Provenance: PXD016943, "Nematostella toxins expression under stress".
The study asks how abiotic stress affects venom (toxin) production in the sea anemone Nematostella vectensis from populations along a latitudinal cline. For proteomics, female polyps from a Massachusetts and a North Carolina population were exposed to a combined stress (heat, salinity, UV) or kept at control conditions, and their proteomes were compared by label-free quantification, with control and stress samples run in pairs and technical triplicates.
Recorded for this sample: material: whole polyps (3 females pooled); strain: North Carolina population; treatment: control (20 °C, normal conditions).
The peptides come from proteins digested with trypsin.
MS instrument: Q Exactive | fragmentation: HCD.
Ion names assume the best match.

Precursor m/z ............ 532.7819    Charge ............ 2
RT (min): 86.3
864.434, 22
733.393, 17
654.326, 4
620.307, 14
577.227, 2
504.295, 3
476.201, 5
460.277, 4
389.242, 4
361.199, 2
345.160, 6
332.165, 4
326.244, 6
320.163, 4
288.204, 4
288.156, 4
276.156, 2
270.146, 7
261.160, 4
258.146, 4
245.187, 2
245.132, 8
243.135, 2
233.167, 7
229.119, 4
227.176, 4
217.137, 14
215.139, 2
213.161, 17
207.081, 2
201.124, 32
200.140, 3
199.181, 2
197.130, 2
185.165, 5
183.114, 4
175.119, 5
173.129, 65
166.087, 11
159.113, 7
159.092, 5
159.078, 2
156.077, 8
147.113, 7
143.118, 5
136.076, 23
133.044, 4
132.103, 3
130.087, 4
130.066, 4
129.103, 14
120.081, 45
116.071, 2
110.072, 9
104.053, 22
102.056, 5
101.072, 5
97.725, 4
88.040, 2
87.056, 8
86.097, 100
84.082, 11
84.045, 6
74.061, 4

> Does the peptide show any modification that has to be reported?
Yes, carbamidomethylation on C5.

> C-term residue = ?
Lysine (K).

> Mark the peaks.
86.10 is imm(L/I), 173.13 is a2, 201.12 is b2, 104.05 is imm(M), 864.43 is y7, 733.39 is y6, 620.31 is y5, 129.10 is y1-H2O, 217.14 is internal LM-CO, 84.08 is imm(K-NH3), 245.13 is internal LM, 147.11 is y1, 84.05 is imm(E-H2O), 345.16 is internal LC(+57.02)A, 102.06 is imm(E), 476.20 is internal MLC(+57.02)A, 460.28 is y4, 133.04 is imm(C(cam)), 130.09 is y1-NH3, 258.15 is y2-H2O, 183.11 is b2-H2O, 389.24 is y3, 332.17 is b3, 243.14 is internal LE, 276.16 is y2, 215.14 is internal LE-CO

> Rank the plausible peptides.
SLMLC(+57.02)ALEK
Est. probability: 99%

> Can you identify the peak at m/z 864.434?
The signal at m/z 864.434 corresponds to y7, namely the last 7 residues (MLCALEK), charge 1+.

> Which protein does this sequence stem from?
Uncharacterized protein (NEMVEDRAFT_v1g167354, A7S7E1), residues 639 to 647; it is shared, with other genes numbering 1.